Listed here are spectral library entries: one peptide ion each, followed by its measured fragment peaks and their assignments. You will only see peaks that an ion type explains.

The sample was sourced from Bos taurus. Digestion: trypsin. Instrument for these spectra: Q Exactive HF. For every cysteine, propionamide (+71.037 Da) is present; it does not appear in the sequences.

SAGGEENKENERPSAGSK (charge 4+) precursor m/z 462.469
563.599  999 (y16+++)
131.081  870 (a2)
129.102  447 (y1-H2O)
159.076  334 (b2)
147.113  189 (y1)
130.086  171 (y1-NH3)
544.592  168 (y15+++)
658.830  166 (y12++)
537.763  138 (y10++)
723.352  134 (y13++)
601.810  106 (y11++)
231.097  95 (int EE-CO)
244.094  92 (int EN)
714.344  88 (y13-H2O++)
546.291  79 (y6)
473.242  71 (y9++)
650.318  61 (y12-NH3++)
525.584  57 (y14+++)
187.072  53 (int GE)
528.761  39 (y10-H2O++)
234.146  37 (y2)
259.094  35 (int EE)
216.099  35 (b3)
439.560  33 (y12+++)
241.083  33 (int EE-H2O)
Confidence: 0.99